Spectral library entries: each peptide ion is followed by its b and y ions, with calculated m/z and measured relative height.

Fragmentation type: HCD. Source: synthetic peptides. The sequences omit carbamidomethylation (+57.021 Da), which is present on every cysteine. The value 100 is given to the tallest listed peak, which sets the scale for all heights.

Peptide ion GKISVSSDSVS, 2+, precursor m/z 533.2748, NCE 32
106.050 53 y1
186.124 26 b2
205.118 15 y2
299.208 10 b3
386.240 12 b4
387.703 4 b8^2+
431.219 6 b9^2+
485.308 26 b5
572.340 11 b6
659.372 8 b7
774.399 29 b8
861.431 100 b9
960.500 17 b10

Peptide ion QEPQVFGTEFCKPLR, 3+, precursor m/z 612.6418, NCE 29
175.119 7 y1
258.108 24 b2
337.194 4 y5^2+
355.161 3 b3
385.256 23 y3
410.729 12 y6^2+
475.250 4 y7^2+
513.351 10 y4
525.774 7 y8^2+
554.284 32 y9^2+
627.819 65 y10^2+
673.381 16 y5
677.353 43 y11^2+
729.357 1 b6
741.382 17 y12^2+
789.909 100 y13^2+
820.450 12 y6
949.492 7 y7
1050.540 5 y8
1107.562 15 y9
1254.630 14 y10
1353.698 9 y11

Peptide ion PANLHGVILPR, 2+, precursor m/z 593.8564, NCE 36
169.097 23 b2
175.119 22 y1
272.172 16 y2
283.140 73 b3
385.256 9 y3
396.248 25 y7^2+
452.790 3 y8^2+
498.340 16 y4
509.811 5 y9^2+
533.283 7 b5
545.330 8 y10^2+
590.305 6 b6
597.408 13 y5
654.430 100 y6
689.373 6 b7
791.489 77 y7
904.573 15 y8
915.541 3 b9
1018.616 12 y9

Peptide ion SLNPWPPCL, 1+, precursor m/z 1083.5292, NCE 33
201.123 2 b2
292.133 5 y2
315.166 4 b3
389.185 19 y3
412.219 5 b4
486.238 100 y4
695.351 2 b6

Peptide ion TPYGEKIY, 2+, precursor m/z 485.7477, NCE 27
182.081 100 y1
199.108 65 b2
295.165 15 y2
362.171 14 b3
386.697 17 y6^2+
395.211 4 b7^2+
419.193 4 b4
423.260 9 y3
435.224 42 y7^2+
548.235 11 b5
552.303 6 y4
609.324 44 y5
676.330 26 b6
772.388 56 y6
789.414 17 b7
869.440 4 y7

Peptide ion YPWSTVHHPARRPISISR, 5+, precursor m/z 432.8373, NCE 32
175.119 21 y1
261.123 4 b2
262.151 4 y2
375.235 2 y3
384.904 9 y10^3+
430.590 23 y11^3+
462.267 6 y4
476.276 34 y12^3+
509.299 15 y13^3+
542.982 19 y14^3+
571.992 100 y15^3+
576.852 12 y10^2+
634.019 61 y16^3+
645.381 7 y11^2+
672.404 8 y6
713.911 2 y12^2+
744.884 2 b12^2+
763.445 2 y13^2+

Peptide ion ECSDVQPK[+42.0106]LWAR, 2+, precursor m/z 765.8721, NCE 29
175.119 3 y1
246.156 6 y2
290.081 9 b2
377.113 2 b3
406.742 4 y6^2+
432.235 11 y3
492.139 4 b4
545.319 7 y4
591.208 5 b5
715.425 4 y5
719.266 3 b6
812.478 100 y6
940.536 41 y7
1039.605 12 y8
1154.632 9 y9
1241.664 22 y10

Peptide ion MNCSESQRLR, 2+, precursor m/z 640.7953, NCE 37
175.119 100 y1
246.091 63 b2
288.203 31 y2
330.201 46 y5^2+
406.121 22 b3
438.238 12 y7^2+
518.254 30 y8^2+
575.275 55 y9^2+
659.395 30 y5
875.469 14 y7
993.388 30 b8
1106.472 16 b9

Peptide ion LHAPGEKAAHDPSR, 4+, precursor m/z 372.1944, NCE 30
175.119 15 y1
180.106 12 y3^2+
251.150 31 b2
262.151 10 y2
294.491 1 y8^3+
306.148 10 y5^2+
322.187 15 b3
338.182 4 b10^3+
341.667 3 y6^2+
359.204 100 y3
377.186 9 y7^2+
388.863 17 y11^3+
402.722 1 b8^2+
412.542 2 y12^3+
438.240 3 b9^2+
441.233 6 y8^2+
458.229 4 y13^3+
474.231 14 y4
476.262 3 b5
534.265 10 y10^2+
582.791 12 y11^2+
611.290 6 y5
682.327 8 y6
753.364 7 y7